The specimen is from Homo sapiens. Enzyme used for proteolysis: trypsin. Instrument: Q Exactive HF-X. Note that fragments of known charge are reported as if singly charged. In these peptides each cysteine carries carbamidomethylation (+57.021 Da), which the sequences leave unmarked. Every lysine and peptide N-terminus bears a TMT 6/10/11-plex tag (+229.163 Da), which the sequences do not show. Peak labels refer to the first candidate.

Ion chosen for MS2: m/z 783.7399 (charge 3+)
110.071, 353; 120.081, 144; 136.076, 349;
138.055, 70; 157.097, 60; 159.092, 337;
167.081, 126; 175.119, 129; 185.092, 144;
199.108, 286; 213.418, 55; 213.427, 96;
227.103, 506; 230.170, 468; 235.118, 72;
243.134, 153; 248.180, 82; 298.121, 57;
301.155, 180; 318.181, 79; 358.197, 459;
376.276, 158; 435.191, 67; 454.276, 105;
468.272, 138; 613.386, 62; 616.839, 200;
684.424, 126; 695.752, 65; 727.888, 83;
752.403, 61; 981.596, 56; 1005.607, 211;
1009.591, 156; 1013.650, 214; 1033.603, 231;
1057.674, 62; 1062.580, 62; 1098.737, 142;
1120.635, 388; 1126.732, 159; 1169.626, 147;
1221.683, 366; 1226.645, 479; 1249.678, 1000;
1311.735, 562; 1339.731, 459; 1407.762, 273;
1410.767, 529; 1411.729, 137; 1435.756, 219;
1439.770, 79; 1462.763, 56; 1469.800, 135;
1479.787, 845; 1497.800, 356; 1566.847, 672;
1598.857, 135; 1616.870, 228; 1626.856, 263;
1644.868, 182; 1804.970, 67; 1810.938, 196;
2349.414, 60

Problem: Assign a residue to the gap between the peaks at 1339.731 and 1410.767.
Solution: It works out to 71.036, which fits alanine (A) (residue mass 71.037).

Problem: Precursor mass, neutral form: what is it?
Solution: From (m/z − 1.00728) × 3 we get 2348.198 Da.

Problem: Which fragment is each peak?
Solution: 1479.787 -> b10-H2O, 1311.735 -> a8, 1410.767 -> b9, 1226.645 -> b7, 230.170 -> intact tag, 358.197 -> y3, 1339.731 -> b8, 1497.800 -> b10, 110.071 -> imm H, 136.076 -> imm Y, 1626.856 -> b11-H2O, 1616.870 -> a11, 1810.938 -> b13-H2O, 1644.868 -> b11, 1009.591 -> b5, 243.134 -> y2-H2O, 1169.626 -> b6, 120.081 -> imm F, 1469.800 -> a10, 981.596 -> a5

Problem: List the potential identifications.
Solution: NKGNHCGIASFPSYPEI
P(correct): 0.99

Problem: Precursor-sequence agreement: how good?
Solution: That is an error of -0.4 ppm, since the calculated m/z is 783.7402.